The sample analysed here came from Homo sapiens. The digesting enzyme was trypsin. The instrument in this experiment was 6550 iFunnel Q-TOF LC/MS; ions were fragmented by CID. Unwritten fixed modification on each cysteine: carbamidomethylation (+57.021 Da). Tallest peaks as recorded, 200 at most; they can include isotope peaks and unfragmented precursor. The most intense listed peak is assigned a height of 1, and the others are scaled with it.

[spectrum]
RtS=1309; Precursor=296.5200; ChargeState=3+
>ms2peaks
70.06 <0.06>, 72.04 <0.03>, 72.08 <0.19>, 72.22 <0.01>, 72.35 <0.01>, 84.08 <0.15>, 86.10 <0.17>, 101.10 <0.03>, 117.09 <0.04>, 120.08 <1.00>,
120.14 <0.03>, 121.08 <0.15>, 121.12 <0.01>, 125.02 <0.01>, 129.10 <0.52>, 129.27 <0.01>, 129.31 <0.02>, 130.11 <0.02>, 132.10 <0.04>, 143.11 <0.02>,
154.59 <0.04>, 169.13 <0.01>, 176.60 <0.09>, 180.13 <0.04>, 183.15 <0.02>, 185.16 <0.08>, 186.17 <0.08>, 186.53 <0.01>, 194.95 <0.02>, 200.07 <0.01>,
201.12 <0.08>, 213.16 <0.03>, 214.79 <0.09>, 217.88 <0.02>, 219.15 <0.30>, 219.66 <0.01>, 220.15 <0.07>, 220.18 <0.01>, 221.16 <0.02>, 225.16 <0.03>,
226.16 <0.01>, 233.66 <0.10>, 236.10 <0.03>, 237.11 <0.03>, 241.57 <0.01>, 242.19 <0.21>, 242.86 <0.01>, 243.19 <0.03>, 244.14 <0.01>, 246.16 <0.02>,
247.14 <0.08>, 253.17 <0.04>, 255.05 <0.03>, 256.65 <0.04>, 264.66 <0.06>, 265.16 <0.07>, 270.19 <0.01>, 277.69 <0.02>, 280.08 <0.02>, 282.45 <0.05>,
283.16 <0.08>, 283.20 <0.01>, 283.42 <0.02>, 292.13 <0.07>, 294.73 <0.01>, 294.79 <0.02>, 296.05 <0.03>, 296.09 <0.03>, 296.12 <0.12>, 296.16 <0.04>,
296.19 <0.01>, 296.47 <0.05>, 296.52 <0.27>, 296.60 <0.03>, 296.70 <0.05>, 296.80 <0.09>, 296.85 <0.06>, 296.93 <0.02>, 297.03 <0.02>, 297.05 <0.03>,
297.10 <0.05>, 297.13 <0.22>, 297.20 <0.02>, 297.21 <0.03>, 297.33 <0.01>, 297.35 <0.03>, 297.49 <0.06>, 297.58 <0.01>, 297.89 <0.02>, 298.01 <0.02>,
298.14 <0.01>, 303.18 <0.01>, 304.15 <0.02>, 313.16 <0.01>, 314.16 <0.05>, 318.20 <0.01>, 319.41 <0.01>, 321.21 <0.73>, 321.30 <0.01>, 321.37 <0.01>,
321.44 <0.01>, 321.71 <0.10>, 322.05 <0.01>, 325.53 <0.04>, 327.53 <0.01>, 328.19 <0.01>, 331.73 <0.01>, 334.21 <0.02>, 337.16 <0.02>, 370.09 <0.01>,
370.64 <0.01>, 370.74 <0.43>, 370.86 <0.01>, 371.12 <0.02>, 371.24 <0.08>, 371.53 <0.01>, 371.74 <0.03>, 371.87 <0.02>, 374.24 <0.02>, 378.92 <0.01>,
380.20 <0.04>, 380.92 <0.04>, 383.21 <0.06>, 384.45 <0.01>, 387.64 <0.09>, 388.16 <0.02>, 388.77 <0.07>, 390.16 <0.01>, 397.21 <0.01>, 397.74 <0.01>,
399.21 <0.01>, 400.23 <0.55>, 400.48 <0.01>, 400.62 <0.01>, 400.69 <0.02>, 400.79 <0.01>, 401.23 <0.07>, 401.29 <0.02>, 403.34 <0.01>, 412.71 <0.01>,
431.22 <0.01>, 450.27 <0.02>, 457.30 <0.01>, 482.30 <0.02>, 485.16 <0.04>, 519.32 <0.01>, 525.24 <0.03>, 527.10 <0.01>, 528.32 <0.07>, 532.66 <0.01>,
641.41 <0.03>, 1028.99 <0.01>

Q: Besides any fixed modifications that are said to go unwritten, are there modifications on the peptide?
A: No, nothing to report.

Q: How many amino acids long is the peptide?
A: It contains 7 residues.

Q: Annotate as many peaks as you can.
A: 303.18 = y2; 400.23 = y3; 528.32 = y4; 264.66 = y4(2+); 641.41 = y5; 321.21 = y5(2+); 370.74 = y6(2+); 247.14 = b2; 383.21 = y3-NH3; 219.15 = a2; 185.16 = internal VL-CO; 213.16 = internal VL; 242.19 = internal LK; 70.06 = immonium P; 72.08 = immonium V; 84.08 = immonium K-NH3; 86.10 = immonium L/I; 120.08 = immonium F; 121.08 = immonium F M+1; 220.15 = a2 M+1; 221.16 = a2 M+2; 243.19 = internal LK M+1; 371.24 = y6(2+) M+1

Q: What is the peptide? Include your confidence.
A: FVLKPQR [0.90]